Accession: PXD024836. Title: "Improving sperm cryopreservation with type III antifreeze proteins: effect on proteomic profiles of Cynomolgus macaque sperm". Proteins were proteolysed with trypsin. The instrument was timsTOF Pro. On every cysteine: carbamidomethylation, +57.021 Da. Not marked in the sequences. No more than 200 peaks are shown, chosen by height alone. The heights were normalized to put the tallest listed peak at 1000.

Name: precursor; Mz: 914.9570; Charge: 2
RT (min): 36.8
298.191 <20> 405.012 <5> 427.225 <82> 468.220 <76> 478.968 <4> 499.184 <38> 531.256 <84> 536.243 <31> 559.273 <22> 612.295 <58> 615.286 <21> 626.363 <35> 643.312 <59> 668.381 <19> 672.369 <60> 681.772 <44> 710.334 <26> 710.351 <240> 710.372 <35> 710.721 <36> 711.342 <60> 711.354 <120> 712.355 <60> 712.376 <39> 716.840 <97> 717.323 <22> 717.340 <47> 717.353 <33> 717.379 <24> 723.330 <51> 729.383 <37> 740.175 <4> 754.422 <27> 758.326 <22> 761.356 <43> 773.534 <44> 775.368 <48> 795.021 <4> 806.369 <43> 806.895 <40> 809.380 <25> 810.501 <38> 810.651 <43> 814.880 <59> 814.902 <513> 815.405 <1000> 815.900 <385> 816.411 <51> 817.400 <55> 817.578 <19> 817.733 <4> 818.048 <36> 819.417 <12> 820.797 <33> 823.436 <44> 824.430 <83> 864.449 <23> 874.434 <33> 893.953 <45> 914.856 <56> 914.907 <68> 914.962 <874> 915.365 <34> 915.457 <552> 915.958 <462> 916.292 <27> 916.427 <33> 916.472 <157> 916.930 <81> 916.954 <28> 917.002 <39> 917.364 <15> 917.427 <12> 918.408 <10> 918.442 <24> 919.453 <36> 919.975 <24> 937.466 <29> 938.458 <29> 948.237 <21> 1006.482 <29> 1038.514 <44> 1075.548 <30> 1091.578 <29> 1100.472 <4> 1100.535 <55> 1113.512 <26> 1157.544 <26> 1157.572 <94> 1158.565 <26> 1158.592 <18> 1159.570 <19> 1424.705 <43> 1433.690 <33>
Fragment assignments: 710.351 is y(6); 823.436 is y(7); 937.466 is y(8); 1100.535 is y(9); 1157.572 is y(10); 643.312 is y(11)(2+); 716.840 is y(12)(2+); 814.902 is y(14)(2+); 864.449 is y(15)(2+); 672.369 is b(6); 729.383 is b(7); 1006.482 is b(9); 1424.705 is b(13); 919.453 is y(8)-18; 712.376 is b(7)-17; 874.434 is b(8)-18; 914.962 is p(2+); 536.243 is internal PHATE; 717.340 is y(12)(2+)+i; 815.405 is y(14)(2+)+i; 815.900 is y(14)(2+)+2i; 915.457 is p(2+)+i; 915.958 is p(2+)+2i
Top candidate: TVPVFQGYNLPHATER
Confidence: 99%
Error: -14.9 ppm
Observed mass: 1827.899 Da
Termini: one end was not made by the enzyme
Order taken from the database: P3-V4, P11-A13, T14-R16